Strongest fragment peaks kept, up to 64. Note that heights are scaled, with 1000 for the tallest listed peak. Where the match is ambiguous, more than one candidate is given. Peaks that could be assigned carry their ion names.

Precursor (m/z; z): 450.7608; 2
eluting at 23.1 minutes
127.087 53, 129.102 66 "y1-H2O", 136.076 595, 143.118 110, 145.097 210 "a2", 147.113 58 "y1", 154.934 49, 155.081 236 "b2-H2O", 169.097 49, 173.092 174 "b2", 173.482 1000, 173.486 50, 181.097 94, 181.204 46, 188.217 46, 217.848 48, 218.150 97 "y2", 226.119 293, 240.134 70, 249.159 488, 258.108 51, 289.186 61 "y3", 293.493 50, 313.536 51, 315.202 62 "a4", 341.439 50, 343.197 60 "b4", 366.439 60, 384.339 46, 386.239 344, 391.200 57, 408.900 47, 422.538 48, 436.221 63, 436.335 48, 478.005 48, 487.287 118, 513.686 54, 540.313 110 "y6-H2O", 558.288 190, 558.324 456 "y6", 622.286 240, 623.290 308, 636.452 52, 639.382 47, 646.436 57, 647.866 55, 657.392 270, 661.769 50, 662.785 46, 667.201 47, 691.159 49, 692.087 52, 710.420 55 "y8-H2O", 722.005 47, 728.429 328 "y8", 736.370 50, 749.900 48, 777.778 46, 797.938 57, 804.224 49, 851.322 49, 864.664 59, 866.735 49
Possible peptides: {"ATGLPTAAAK": "99%"}
Mods: none
Theoretical neutral mass: 899.5076 Da
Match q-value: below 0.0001
Taxon: Chlamydomonas reinhardtii

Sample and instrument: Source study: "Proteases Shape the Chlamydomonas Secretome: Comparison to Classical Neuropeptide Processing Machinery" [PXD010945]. Origin (species): Chlamydomonas reinhardtii. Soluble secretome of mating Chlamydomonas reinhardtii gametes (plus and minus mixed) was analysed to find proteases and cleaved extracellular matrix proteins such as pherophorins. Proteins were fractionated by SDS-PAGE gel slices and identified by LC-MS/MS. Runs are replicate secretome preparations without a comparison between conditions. Experimental condition: material: soluble secretome of mating gametes; extract: SDS-PAGE gel slice, tryptic digest. Proteolysis was carried out with trypsin. Fragmentation: HCD; instrument: Orbitrap Fusion.